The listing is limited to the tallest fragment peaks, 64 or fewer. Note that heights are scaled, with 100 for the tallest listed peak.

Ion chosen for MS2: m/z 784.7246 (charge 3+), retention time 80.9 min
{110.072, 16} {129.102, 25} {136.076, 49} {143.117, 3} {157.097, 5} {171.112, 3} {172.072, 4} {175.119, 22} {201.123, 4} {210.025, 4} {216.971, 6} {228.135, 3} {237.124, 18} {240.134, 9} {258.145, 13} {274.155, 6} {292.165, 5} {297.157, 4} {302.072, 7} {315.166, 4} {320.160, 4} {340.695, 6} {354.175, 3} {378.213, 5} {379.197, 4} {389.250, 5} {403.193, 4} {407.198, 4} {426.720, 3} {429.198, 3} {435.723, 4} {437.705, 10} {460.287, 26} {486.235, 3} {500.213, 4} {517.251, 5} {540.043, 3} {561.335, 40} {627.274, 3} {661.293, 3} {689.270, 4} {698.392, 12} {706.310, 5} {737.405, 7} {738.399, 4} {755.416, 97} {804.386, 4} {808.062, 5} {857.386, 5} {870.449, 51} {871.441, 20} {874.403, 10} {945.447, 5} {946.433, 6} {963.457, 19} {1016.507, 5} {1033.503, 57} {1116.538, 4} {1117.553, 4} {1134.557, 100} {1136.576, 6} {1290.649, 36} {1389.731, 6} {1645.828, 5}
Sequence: KYSQGNVS[+27.9949]AVGVTYDGHTALTR
Est. probability: 40%
Not ruled out: KYS[+27.9949]QGNVSAVGVTYDGHTALTR, 25%; [+27.9949]-KYSQGNVSAVGVTYDGHTALTR, 20%; something unlisted, 15%
The doubt is over which residue is modified.
Identified fragments (best match): 110.072: imm H; 129.102: internal VG-28; 136.076: imm Y; 143.117: internal AV-28; 157.097: internal VG; 171.112: internal AV; 172.072: internal GN; 175.119: y1; 201.123: internal VT; 228.135: internal AVG; 240.134: internal GVT-18; 258.145: internal GVT; 274.155: b2-18; 292.165: b2; 340.695: y6-18^2+; 378.213: y7^2+; 379.197: b3; 389.250: y3; 426.720: y8-18^2+; 435.723: y8^2+; 437.705: b8-18^2+; 460.287: y4; 517.251: y9^2+; 561.335: y5; 661.293: b6-17; 698.392: y6; 737.405: y7-18; 738.399: y7-17; 755.416: y7; 870.449: y8; 874.403: b8-18; 945.447: b9-18; 946.433: b9-17; 963.457: b9; 1033.503: y9; 1116.538: y10-18; 1134.557: y10; 1290.649: y12; 1389.731: y13

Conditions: Proteins were proteolysed with trypsin. Instrument: Q Exactive HF.